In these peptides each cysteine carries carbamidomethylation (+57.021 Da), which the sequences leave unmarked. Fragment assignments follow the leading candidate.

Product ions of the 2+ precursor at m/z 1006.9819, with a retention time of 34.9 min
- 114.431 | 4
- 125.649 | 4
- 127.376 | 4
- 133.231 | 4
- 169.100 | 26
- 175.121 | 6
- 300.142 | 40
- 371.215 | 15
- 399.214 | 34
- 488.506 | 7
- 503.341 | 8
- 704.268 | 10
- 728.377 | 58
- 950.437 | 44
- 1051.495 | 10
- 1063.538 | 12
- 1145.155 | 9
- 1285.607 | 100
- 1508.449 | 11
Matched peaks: y1 +R (175.121) | y7 (950.437) | y8 +T (1051.495) | y10 +PH (1285.607) | b2 +PA (169.100) | b3 +M (300.142) | b4 +V (399.214) | b7 +LTD (728.377) | b10 +PHT (1063.538) | a4 (371.215)
Candidate sequences: {"PAMVLTDPHTPYEEEQR": "90%"}
Modifications: none
Theoretical neutral mass: 2011.9309 Da
Mass error: +9.1 ppm
Matched intensity: 85%
Order not fixed by the main ion series: P1-A2, L5-D7, P8-H9, P11-Q16

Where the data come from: organism=Homo sapiens. Proteins were digested with trypsin. The data were collected using HCD fragmentation.